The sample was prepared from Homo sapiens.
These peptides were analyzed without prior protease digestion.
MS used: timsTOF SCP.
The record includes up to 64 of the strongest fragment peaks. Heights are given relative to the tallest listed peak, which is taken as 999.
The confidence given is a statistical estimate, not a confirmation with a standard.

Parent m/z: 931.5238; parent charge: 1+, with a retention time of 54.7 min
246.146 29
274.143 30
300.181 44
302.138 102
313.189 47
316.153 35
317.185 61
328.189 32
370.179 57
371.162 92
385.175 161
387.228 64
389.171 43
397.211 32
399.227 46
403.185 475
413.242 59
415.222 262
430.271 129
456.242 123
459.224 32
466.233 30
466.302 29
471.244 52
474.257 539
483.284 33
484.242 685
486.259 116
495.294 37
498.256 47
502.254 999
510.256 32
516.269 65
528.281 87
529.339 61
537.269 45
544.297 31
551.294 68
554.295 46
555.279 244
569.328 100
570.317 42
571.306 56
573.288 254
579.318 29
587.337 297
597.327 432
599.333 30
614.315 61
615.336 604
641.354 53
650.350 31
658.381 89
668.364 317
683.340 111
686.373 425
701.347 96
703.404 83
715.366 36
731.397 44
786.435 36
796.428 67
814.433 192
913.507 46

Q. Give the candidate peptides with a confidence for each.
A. SISDVIAQV 99%

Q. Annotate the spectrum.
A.
y2 246.146
int. SDV 302.138
int. IAQ 313.189
int. ISD 316.153
y3 317.185
int. DVI 328.189
b4-H2O 385.175
int. DVIA 399.227
b4 403.185
y4-NH3 413.242
int. ISDV 415.222
y4 430.271
a5 474.257
b5-H2O 484.242
b5 502.254
y5 529.339
a6 587.337
b6-H2O 597.327
b6 615.336
a7 658.381
b7-H2O 668.364
b7 686.373
y7 731.397
a8 786.435
b8-H2O 796.428
b8 814.433
precursor-H2O 913.507

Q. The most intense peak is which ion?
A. For m/z 502.254, the assignment is b5: the first 5 residues (SISDV), charge 1+.

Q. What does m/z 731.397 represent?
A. The signal at m/z 731.397 corresponds to y7, namely the last 7 residues (SDVIAQV), charge 1+.